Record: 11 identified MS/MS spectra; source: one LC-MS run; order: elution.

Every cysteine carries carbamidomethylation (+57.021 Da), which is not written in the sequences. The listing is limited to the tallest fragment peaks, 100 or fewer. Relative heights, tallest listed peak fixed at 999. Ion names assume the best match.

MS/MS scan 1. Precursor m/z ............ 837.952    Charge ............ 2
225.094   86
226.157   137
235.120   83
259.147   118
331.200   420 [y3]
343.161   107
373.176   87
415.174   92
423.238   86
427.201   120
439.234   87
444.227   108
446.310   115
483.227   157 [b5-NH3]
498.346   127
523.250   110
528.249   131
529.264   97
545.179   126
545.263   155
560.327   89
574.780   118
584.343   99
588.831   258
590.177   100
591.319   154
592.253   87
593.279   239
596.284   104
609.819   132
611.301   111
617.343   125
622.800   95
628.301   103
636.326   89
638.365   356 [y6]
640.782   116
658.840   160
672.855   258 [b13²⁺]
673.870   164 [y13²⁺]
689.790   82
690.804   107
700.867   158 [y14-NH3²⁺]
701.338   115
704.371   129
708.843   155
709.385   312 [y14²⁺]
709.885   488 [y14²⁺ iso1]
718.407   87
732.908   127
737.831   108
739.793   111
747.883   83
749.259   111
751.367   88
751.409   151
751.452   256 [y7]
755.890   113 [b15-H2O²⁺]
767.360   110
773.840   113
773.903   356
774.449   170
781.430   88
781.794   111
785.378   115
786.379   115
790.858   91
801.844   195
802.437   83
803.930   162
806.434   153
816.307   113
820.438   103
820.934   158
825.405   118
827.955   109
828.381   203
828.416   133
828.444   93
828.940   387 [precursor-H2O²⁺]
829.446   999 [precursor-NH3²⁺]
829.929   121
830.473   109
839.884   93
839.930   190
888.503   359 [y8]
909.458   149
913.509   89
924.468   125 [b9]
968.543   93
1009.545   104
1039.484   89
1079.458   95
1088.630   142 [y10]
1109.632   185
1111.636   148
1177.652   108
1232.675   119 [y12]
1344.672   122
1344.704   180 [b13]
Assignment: EKANGSTVHIGIHPSK
ID confidence: highly likely
Alternatives: KEANGSTVHIGIHPSK, less likely

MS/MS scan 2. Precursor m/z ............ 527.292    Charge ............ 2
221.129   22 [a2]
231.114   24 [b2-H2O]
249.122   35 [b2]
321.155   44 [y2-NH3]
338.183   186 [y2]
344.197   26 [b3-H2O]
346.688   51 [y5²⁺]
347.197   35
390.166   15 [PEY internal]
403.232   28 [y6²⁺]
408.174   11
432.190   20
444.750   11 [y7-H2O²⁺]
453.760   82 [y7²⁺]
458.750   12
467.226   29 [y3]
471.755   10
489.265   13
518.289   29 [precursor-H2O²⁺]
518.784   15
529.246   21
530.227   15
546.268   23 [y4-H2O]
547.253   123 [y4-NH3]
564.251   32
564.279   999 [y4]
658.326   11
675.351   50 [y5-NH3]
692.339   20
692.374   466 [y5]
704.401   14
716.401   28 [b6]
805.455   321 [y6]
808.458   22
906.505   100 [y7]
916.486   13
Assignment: FTIKPEYR
ID confidence: almost certain

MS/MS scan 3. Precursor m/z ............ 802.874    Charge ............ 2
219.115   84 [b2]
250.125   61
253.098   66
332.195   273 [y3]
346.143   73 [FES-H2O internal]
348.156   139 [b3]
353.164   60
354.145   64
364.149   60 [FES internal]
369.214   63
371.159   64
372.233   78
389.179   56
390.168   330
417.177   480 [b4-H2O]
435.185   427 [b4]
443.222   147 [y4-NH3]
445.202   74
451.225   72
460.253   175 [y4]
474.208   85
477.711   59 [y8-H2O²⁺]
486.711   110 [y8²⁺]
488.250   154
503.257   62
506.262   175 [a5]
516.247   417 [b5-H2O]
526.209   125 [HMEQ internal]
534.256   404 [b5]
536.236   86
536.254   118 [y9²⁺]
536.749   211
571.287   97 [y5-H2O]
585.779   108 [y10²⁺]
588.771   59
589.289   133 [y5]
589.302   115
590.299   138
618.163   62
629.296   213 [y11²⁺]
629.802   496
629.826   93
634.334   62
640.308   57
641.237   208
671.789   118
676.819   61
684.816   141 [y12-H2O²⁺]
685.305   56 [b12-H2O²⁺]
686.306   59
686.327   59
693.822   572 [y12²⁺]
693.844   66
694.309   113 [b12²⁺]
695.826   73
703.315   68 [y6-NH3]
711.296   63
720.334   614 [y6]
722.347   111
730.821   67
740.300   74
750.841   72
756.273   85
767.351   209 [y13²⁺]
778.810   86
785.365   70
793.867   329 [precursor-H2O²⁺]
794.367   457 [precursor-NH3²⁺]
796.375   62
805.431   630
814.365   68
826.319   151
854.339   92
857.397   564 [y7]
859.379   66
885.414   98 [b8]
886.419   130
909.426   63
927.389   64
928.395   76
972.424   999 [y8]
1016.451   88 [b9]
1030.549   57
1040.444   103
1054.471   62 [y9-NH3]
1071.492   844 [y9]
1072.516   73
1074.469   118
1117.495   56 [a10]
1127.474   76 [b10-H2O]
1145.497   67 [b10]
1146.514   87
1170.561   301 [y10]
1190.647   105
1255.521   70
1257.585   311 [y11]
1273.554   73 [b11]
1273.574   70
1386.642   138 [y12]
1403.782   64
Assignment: AFESVVDHMEQNAK
ID confidence: almost certain

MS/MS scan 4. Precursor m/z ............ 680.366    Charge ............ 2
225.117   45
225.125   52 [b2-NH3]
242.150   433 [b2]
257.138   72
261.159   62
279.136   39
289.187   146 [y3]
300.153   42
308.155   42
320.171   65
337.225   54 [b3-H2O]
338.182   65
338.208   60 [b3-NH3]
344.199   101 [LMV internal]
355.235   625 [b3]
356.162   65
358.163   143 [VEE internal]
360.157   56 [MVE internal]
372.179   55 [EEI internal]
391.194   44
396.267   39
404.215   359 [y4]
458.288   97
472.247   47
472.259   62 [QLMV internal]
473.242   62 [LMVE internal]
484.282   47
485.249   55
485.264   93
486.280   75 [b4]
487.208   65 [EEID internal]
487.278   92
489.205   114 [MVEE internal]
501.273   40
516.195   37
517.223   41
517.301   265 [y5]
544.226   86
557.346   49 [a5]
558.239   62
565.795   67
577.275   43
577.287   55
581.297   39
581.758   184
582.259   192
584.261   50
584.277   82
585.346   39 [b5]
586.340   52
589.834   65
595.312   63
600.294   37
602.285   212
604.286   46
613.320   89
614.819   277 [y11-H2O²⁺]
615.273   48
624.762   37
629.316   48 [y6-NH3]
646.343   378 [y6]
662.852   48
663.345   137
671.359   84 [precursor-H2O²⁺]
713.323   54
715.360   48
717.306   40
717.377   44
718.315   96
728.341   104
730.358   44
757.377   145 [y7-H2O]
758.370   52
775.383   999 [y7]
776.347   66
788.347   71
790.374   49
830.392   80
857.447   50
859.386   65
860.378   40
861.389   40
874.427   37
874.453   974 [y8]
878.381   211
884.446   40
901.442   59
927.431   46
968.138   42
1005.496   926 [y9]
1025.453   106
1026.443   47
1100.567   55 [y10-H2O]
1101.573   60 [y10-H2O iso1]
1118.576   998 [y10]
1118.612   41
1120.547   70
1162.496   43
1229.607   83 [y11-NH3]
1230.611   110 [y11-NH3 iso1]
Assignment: LQLMVEEIDAAK
ID confidence: almost certain

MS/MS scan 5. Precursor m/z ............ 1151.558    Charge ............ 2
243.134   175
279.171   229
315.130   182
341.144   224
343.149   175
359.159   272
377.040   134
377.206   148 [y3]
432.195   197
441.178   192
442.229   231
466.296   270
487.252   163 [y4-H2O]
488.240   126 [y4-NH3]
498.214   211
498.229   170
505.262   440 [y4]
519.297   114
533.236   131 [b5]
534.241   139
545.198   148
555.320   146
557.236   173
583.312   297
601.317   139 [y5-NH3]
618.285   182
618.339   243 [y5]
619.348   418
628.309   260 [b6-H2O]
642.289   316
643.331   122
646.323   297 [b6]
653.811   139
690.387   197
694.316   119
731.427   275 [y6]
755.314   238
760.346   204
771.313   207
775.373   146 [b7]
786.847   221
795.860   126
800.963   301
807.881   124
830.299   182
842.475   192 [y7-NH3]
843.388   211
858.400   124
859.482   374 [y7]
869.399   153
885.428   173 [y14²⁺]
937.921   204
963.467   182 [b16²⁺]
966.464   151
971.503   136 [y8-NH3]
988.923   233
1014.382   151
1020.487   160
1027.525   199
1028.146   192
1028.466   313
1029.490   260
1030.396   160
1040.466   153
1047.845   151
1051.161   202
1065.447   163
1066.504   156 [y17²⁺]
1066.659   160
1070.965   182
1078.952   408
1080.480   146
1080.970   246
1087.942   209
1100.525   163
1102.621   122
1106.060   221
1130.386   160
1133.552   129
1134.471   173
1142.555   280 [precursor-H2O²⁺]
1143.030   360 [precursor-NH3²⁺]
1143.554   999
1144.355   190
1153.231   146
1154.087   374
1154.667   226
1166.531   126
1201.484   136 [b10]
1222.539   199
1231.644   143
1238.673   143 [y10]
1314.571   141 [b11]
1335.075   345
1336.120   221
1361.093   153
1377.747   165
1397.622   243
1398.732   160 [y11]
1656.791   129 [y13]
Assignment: VATTCIEECHLEQLLQETK
ID confidence: almost certain

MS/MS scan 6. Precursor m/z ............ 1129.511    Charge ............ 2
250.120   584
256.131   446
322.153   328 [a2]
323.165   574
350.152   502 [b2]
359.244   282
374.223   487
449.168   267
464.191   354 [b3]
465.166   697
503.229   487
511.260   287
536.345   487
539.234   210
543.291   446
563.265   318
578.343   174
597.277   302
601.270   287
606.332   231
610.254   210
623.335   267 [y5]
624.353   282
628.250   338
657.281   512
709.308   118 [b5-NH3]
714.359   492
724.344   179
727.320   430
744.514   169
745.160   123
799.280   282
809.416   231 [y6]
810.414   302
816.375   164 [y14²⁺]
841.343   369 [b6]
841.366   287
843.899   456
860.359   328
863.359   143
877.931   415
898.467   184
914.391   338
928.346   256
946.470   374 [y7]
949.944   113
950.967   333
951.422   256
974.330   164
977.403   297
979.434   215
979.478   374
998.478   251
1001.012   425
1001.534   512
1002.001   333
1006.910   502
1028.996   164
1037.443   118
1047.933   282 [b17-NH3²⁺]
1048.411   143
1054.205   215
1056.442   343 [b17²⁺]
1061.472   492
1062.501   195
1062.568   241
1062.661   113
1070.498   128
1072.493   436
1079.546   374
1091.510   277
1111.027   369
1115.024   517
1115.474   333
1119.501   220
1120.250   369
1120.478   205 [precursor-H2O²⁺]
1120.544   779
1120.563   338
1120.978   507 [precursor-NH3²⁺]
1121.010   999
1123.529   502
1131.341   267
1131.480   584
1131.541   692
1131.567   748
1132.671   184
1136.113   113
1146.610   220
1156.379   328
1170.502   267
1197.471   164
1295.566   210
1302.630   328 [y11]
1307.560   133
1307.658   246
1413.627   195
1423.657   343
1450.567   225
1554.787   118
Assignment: YWNYVDDAGNNHWIFESK
ID confidence: highly likely

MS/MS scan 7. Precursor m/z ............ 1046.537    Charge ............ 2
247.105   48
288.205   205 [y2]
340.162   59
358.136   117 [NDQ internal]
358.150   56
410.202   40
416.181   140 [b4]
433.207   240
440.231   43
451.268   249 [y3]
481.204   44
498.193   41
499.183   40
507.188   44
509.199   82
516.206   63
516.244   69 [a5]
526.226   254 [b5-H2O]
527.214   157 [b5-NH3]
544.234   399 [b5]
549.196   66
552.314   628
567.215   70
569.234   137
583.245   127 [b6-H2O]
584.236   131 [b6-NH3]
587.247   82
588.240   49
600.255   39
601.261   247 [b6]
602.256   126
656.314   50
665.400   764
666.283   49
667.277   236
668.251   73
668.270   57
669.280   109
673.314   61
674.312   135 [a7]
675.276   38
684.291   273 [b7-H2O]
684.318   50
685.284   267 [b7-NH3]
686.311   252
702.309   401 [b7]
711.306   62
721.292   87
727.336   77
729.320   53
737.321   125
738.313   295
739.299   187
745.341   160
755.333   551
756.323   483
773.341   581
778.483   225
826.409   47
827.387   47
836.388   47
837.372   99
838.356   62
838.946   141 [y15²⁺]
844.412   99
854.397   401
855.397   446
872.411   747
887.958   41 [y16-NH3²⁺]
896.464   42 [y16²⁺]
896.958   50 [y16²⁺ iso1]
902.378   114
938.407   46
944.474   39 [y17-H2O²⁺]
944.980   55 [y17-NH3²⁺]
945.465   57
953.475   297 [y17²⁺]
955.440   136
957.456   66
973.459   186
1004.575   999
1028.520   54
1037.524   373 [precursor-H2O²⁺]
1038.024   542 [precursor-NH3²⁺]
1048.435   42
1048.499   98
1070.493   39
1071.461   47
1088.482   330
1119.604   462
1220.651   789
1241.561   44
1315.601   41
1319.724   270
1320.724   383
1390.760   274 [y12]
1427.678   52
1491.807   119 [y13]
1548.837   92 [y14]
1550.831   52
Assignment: SVNDQGTTVTDPEIIAYIR
ID confidence: highly likely

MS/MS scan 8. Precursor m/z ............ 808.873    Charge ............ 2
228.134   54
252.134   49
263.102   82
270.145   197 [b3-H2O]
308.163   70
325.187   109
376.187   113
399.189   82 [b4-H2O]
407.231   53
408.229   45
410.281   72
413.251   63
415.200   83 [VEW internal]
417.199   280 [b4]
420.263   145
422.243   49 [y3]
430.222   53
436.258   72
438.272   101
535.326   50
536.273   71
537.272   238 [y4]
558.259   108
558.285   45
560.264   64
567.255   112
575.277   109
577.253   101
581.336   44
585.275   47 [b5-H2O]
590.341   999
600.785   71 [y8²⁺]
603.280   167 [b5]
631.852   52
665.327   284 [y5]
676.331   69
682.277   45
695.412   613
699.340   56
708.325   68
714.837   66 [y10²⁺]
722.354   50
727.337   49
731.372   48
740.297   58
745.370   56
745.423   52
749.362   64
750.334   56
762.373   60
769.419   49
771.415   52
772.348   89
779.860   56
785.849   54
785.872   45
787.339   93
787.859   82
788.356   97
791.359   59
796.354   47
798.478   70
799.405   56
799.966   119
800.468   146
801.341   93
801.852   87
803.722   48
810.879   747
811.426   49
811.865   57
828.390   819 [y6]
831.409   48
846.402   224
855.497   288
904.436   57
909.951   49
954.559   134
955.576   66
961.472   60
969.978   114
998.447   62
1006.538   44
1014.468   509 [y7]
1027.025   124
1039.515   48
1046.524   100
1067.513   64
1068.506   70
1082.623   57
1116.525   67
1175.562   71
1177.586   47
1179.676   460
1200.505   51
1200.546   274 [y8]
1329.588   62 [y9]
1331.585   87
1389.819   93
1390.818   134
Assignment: STVEWWYQDFQK
ID confidence: almost certain

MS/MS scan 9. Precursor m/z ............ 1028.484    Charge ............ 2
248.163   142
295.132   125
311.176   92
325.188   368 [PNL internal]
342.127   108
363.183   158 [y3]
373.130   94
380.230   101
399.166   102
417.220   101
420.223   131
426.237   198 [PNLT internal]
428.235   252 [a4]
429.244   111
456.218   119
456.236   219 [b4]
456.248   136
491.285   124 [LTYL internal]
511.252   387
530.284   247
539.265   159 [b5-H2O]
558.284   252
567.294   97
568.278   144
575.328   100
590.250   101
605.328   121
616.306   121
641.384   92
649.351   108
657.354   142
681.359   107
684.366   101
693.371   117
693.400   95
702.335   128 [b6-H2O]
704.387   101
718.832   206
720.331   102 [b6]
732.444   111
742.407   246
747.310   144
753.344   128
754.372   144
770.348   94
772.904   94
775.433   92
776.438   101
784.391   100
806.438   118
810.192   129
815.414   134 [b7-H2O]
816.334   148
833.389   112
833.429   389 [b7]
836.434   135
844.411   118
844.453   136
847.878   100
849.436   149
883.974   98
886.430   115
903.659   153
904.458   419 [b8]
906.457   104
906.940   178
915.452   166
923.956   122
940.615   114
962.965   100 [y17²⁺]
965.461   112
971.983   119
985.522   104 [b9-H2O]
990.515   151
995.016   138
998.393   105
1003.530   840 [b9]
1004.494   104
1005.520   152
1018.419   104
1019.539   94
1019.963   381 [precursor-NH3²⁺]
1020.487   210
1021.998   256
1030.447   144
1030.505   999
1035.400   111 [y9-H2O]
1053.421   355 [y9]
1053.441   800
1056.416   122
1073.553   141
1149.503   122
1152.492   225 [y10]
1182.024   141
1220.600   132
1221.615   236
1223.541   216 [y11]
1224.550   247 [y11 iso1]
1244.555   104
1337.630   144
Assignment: MPNLTYLAVPNCDGFTDK
ID confidence: highly likely

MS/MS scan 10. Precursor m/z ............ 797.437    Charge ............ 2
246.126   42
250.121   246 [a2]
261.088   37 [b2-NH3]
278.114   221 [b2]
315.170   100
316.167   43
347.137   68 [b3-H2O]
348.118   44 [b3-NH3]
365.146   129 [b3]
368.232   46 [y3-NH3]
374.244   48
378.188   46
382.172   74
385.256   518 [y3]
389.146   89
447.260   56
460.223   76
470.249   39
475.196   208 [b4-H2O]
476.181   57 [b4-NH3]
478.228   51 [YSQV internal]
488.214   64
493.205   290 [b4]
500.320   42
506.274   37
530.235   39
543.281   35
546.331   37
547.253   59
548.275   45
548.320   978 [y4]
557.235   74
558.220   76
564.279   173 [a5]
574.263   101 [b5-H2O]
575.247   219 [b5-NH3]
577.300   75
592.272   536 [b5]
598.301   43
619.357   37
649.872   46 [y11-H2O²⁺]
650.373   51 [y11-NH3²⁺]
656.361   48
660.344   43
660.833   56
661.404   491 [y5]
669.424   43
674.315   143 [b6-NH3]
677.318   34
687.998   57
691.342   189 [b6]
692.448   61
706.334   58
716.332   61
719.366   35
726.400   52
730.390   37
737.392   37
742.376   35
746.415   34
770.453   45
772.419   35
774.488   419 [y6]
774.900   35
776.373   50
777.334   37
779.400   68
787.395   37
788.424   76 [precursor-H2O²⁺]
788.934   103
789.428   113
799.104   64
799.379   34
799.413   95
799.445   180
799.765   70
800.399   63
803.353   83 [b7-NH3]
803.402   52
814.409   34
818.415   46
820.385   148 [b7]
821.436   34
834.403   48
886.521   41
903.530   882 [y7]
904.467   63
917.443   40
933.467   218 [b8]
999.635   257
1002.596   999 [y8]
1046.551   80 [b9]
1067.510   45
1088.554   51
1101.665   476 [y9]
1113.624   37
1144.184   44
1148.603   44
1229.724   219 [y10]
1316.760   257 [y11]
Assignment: NYSQVVELLYPIR
ID confidence: almost certain

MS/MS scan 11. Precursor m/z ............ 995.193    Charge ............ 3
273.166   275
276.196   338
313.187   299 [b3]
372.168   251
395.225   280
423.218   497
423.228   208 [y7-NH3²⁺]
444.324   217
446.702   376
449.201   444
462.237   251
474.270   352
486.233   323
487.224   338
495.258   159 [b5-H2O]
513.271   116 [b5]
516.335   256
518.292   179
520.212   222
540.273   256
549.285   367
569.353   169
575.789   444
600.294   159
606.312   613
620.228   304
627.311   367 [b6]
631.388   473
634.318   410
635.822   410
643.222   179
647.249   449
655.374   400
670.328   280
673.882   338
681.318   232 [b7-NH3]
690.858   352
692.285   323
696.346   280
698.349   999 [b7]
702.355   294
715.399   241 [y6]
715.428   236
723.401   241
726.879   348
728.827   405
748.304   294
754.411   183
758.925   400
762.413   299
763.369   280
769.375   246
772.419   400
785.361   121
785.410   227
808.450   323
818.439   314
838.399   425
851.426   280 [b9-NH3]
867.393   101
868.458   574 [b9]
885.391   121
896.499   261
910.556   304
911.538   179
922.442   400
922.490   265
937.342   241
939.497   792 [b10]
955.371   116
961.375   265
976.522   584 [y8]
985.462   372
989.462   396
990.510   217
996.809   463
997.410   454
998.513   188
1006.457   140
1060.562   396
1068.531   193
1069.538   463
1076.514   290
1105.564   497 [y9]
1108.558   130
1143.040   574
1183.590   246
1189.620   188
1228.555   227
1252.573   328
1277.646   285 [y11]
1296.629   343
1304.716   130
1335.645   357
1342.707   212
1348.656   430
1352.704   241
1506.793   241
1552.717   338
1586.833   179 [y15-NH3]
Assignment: AQIAENAGLAQEALAALAATENFAEINLR
ID confidence: highly likely

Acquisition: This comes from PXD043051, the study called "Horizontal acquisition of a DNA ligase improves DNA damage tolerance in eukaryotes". The biological source of the sample is Adineta vaga. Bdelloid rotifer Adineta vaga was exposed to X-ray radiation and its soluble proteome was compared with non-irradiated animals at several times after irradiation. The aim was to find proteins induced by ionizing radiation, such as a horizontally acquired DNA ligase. Sample conditions: material: whole animal soluble protein extract. Digestion of the proteins employed trypsin. The instrument was timsTOF Pro.